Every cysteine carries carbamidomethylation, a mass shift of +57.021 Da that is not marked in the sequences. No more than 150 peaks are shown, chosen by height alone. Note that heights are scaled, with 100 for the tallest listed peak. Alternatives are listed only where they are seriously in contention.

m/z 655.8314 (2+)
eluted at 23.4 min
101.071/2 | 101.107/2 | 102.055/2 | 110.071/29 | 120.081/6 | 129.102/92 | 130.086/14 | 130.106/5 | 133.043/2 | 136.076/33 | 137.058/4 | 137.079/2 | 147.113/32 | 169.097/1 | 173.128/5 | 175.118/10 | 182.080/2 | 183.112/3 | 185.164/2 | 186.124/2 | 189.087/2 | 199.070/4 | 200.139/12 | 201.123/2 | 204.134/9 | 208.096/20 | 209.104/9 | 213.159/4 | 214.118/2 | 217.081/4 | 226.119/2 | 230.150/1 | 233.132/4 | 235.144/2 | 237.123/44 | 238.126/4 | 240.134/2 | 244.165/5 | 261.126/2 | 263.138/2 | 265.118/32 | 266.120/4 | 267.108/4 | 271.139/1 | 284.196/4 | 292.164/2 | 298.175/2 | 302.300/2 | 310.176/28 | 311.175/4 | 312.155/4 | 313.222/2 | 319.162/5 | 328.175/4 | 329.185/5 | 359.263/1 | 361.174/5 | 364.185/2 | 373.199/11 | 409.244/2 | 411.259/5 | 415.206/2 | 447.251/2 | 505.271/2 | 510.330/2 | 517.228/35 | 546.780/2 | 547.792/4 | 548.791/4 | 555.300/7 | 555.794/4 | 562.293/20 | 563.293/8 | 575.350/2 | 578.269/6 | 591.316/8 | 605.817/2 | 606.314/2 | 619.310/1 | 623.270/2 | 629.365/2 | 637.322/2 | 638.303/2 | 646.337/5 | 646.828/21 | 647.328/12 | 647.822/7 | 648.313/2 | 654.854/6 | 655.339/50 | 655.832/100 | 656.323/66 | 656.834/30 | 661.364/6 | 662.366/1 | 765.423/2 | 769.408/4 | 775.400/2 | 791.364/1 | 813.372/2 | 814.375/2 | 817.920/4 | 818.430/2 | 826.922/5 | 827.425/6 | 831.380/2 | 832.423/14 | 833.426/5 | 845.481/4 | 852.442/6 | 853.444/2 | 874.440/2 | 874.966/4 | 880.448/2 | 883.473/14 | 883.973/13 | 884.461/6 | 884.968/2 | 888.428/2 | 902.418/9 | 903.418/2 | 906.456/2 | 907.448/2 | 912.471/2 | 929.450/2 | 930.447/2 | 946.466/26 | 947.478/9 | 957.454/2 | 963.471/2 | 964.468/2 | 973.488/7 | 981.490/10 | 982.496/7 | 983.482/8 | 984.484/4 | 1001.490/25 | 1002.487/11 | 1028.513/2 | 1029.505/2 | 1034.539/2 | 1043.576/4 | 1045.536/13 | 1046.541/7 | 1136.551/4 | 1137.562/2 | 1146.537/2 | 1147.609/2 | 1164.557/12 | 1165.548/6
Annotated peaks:
imm. K 101.11
a1 102.06
y1-18 129.10
y1-17 130.09
y1-18 iso1 130.11
imm. Y 136.08
imm. Y iso1 137.08
y1 147.11
a2 189.09
b2-18 199.07
b2 217.08
y2-18 292.16
y2 310.18
b3-18 312.16
y3 409.24
y9^2 547.79
y10^2 591.32
parent-18^2 646.83
parent-18^2 iso1 647.33
parent^2 655.83
y6 765.42
b7-18 813.37
b7-18 iso1 814.38
b7 831.38
y7 880.45
b8 902.42
b8 iso1 903.42
a9 973.49
y8 981.49
y8 iso1 982.50
b9-18 983.48
b9-18 iso1 984.48
b9 1001.49
b9 iso1 1002.49
a10 1136.55
a10 iso1 1137.56
b10-18 1146.54
b10 1164.56
Interpretation: ESITDREAVYK
Estimated confidence: 0.99
Competing matches: none
Modified residues: none; Elemental formula: C56H91N15O21; Calculated monoisotopic mass: 1309.6514 Da; Explained intensity: 39%; Backbone bonds with an ion: 9 of 10; Observed mass: 1309.648 Da; Order not shown by the fragments: R6-E7

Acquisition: Digestion: trypsin.